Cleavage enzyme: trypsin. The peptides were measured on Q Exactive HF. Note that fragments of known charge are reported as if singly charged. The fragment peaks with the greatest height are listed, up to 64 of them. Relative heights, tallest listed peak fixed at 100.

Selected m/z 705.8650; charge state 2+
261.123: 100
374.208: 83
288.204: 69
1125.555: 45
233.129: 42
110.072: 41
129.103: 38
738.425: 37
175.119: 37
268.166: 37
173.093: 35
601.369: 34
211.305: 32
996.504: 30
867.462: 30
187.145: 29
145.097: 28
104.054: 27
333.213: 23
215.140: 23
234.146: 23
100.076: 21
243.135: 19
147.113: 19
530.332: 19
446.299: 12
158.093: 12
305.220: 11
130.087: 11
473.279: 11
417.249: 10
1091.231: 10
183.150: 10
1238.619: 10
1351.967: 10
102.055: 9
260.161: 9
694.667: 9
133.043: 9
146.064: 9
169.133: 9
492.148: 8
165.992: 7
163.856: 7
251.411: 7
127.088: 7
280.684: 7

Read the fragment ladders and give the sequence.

A neutral mass of 1409.715 Da follows from the precursor at m/z 705.8650 with charge 2+.

Stepping through the y ions from the C-terminus, beginning from water plus a proton (19.018):
y1 175.119: +156.101 = R
y2 288.204: +113.085 = L/I
y3 417.249: +129.045 = E
y4 530.332: +113.083 = L/I
y5 601.369: +71.037 = A
y6 738.425: +137.056 = H
y7 867.462: +129.037 = E
y8 996.504: +129.042 = E
y9 1125.555: +129.051 = E
y10 1238.619: +113.064 = L/I
Subtracting the last y ion from MH+: 172.10 = a mass that would fit A + T

Result: [172.10]LEEEHALELR, incomplete where a mass is shown. Mass does not tell L from I, so L stands for either.

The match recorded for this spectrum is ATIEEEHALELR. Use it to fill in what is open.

172.10 Da is AT, whose residues add up to 172.085.
Whole peptide: calculated 1409.715 Da, measured 1409.715.

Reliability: 0.99
Ion assignments: 288.204 -> y2; 1125.555 -> y9; 110.072 -> imm H; 738.425 -> y6; 175.119 -> y1; 268.166 -> b3-H2O; 173.093 -> b2; 601.369 -> y5; 996.504 -> y8; 867.462 -> y7; 187.145 -> TI-CO internal; 145.097 -> a2; 215.140 -> TI internal; 243.135 -> IE internal; 530.332 -> y4; 158.093 -> y1-NH3; 417.249 -> y3; 1238.619 -> y10; 102.055 -> imm E